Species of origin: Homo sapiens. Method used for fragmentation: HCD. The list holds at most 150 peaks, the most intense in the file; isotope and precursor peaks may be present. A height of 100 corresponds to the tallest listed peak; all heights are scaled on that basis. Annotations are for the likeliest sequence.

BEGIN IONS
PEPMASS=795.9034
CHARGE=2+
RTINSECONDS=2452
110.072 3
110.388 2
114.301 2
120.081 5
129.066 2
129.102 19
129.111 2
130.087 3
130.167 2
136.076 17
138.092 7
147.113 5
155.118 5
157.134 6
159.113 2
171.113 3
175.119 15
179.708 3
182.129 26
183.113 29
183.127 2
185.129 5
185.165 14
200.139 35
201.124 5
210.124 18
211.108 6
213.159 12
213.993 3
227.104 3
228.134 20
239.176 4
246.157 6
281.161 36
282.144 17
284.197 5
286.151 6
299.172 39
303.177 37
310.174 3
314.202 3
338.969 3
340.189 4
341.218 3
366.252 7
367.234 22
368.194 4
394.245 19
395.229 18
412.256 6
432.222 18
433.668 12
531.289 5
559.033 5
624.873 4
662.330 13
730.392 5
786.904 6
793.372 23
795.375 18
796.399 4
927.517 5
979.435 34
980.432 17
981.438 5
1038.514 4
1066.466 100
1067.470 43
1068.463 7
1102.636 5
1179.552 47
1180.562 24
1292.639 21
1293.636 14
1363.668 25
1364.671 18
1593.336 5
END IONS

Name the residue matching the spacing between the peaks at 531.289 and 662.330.
The distance between the peaks is 131.041, which fits the residue mass of methionine (M), 131.040.

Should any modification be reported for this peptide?
No modifications to list.

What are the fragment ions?
157.134 -> int. AL-CO; 171.113 -> int. VA; 175.119 -> y1; 183.113 -> int. LS-H2O; 185.129 -> int. AL; 200.139 -> a2; 201.124 -> int. LS; 210.124 -> b2-H2O; 211.108 -> b2-NH3; 228.134 -> b2; 281.161 -> b3-H2O; 282.144 -> b3-NH3; 284.197 -> int. VAL; 286.151 -> y2-NH3; 299.172 -> b3; 303.177 -> y2; 394.245 -> b4-H2O; 395.229 -> b4-NH3; 412.256 -> b4; 432.222 -> y3; 531.289 -> y4; 662.330 -> y5; 786.904 -> parent-H2O²⁺; 793.372 -> y6; 979.435 -> y8; 980.432 -> y8 M+1; 981.438 -> y8 M+2; 1066.466 -> y9; 1067.470 -> y9 M+1; 1179.552 -> y10; 1180.562 -> y10 M+1; 1292.639 -> y11; 1293.636 -> y11 M+1; 1363.668 -> y12; 1364.671 -> y12 M+1

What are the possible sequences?
QVALLSGEMMVEQR
How sure: 0.99
Alternative assignments: none

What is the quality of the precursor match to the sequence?
Referenced to the computed m/z of 795.9026, the error is +1.1 ppm.

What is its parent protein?
ATP-dependent RNA helicase DDX19A (DDX19A, Q9NUU7), residues 358 to 371; it is shared, with other genes numbering 1.

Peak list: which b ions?
b2, b3 and b4.

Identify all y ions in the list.
y1, y2, y3, y4, y5, y6, y8, y9, y10, y11 and y12.